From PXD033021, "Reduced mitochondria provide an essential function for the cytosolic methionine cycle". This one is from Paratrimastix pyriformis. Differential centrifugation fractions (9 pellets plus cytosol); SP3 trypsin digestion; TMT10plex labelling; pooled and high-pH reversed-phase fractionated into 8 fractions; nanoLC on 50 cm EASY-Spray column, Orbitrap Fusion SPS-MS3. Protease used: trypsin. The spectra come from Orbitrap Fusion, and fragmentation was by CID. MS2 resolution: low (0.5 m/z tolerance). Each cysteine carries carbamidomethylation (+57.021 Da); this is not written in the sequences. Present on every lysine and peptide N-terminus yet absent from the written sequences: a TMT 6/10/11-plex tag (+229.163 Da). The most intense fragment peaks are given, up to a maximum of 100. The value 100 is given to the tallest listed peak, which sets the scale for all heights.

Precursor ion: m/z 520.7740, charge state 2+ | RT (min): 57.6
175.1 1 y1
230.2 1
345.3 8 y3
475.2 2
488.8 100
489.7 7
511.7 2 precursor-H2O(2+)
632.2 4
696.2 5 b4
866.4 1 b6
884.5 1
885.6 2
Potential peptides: {"FGM(ox)DVAR": "90%"}
Mods: oxidation on M3
Formula: C42[13C]4H74N11[15N]O13S
Theoretical neutral mass: 1039.5324 Da
Error: +1.0 ppm
Explained intensity: 14%
Cleavages seen: 2 of 6
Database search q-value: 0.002
Stretches of unproven order: F1-D4, V5-A6